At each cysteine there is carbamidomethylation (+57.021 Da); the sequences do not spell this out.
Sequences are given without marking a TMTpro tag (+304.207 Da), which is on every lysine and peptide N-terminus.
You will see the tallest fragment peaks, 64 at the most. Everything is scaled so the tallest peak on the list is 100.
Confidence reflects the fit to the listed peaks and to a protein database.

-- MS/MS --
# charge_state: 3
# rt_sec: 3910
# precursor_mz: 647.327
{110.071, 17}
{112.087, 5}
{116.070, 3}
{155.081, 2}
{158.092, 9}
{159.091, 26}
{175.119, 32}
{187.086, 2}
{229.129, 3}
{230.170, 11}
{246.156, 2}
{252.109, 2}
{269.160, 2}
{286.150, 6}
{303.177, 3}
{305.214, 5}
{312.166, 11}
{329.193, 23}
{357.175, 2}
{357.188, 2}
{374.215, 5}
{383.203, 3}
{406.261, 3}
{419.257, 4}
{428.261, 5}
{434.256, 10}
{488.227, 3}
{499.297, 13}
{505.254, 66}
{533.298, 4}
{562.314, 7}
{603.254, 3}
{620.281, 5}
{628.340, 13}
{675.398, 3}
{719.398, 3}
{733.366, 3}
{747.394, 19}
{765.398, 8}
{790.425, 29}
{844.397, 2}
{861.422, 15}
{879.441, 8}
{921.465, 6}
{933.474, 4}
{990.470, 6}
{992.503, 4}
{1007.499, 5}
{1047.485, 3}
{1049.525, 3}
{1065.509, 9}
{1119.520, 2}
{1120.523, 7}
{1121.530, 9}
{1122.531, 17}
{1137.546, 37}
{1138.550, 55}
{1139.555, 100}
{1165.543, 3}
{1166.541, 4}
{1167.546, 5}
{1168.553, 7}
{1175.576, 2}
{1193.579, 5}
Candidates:
  NNDVWQNHEAVPGR (99%)
Modifications: only the fixed ones
Molecular formula: C77[13C]7H127N25[15N]2O26
Calculated mass: 1938.9621 Da
Matched intensity: 35%
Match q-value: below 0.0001
Protein: Golgi integral membrane protein 4 (GOLIM4, O00461)
Residues: 285-298
Order not shown by the fragments: D3-V4, P12-G13
Fragment annotation:
m/z 175.119: y1
m/z 159.091: immonium W
m/z 329.193: y3
m/z 747.394: b4
m/z 110.071: immonium H
m/z 861.422: y8-H2O
m/z 499.297: y5
m/z 628.340: y6
m/z 312.166: y3-NH3
m/z 158.092: y1-NH3
m/z 879.441: y8
m/z 765.398: y7
m/z 990.470: y9-NH3
m/z 112.087: immonium R-NH3
m/z 428.261: y4
m/z 1193.579: y10
m/z 305.214: whole tag
m/z 1007.499: y9
m/z 533.298: b2
m/z 933.474: b5
m/z 419.257: b1
m/z 383.203: y7++
m/z 719.398: a4
m/z 1175.576: b7
Likely co-fragmented peptide: EQLDMAGAR/2 at m/z 647.84, with y2 246.156, y3 303.177, y4 374.215, y5 505.254, b2 562.314, y6 620.281, b3 675.398, y7 733.366, b4 790.425, b5 921.465, b6 992.503, b7 1049.525

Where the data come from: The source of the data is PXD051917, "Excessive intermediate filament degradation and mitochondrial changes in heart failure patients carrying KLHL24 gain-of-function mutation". Material from Homo sapiens was analysed. The sample was digested using trypsin. The peptide ions were fragmented by HCD; the mass spectrometer was Orbitrap Exploris 480.